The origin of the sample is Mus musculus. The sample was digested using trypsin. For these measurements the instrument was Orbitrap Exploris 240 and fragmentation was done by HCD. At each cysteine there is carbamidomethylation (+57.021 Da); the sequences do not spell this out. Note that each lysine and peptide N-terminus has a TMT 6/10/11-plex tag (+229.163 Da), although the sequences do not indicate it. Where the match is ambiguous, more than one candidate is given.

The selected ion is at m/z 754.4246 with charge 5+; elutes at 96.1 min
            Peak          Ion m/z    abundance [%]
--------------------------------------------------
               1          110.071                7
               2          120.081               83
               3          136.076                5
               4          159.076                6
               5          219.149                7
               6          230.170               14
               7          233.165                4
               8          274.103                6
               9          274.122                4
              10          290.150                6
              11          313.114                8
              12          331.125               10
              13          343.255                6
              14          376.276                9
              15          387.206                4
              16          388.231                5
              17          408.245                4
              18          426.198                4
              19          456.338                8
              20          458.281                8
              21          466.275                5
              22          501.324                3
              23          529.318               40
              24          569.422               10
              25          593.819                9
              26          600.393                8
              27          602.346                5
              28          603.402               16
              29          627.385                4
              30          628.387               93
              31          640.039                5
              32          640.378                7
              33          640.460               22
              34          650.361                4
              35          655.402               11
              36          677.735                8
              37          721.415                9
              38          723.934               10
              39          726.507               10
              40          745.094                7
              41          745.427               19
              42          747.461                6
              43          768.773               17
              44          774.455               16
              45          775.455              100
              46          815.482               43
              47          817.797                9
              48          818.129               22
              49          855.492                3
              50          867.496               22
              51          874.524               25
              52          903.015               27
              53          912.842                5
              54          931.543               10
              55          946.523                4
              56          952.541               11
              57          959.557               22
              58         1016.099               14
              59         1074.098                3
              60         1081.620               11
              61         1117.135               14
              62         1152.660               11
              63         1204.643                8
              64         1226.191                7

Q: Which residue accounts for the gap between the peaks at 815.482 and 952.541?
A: The spacing of 137.059 matches histidine (H), whose residue mass is 137.059.

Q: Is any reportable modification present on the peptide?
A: No, none.

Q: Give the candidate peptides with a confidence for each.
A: VEAVFVGTGDLFAAMLLAWTHKHPDNLK [99%]

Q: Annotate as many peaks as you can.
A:
| m/z | ion |
|---|---|
| 775.455 | b5 |
| 628.387 | b4 |
| 120.081 | Imm-F |
| 815.482 | y5 |
| 529.318 | b3 |
| 903.015 | y11++ |
| 874.524 | b6 |
| 867.496 | y10++ |
| 818.129 | y17+++ iso1 |
| 959.557 | y12++ |
| 768.773 | y16+++ |
| 774.455 | y9++ |
| 603.402 | y3 |
| 230.170 | whole tag |
| 1117.135 | y15++ |
| 1016.099 | y13++ |
| 1081.620 | y14++ |
| 1152.660 | y16++ |
| 952.541 | y6 |
| 655.402 | y7++ |
| 723.934 | y8++ |
| 331.125 | internal GTGD |
| 931.543 | b7 |
| 376.276 | y1 |
| 817.797 | y17+++ |
| 721.415 | y14+++ |
| 600.393 | a4 |
| 458.281 | b2 |
| 677.735 | y13+++ |
| 1204.643 | b10 |
| 1226.191 | y17++ |
| 110.071 | Imm-H |
| 745.094 | y15+++ |
| 640.378 | y12+++ iso1 |
| 290.150 | internal FAA |
| 274.103 | internal TGD |
| 159.076 | internal GT |
| 747.461 | a5 |
| 602.346 | y11+++ |
| 640.039 | y12+++ |
| 912.842 | y20+++ |
| 408.245 | y5++ |
| 387.206 | internal AAML |
| 946.523 | y21+++ |
| 274.122 | internal AAM |
| 501.324 | a3 |
| 855.492 | y18+++ |

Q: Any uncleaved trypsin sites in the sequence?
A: 1, namely after K22.

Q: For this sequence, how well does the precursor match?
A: The error is +0.7 ppm, given a calculated m/z of 754.4241.

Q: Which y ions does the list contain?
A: y1, y3, y5, y6, y7, y8, y9, y10, y11, y12, y13, y14, y15, y16, y17, y18, y20 and y21.

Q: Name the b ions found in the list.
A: b2, b3, b4, b5, b6, b7 and b10.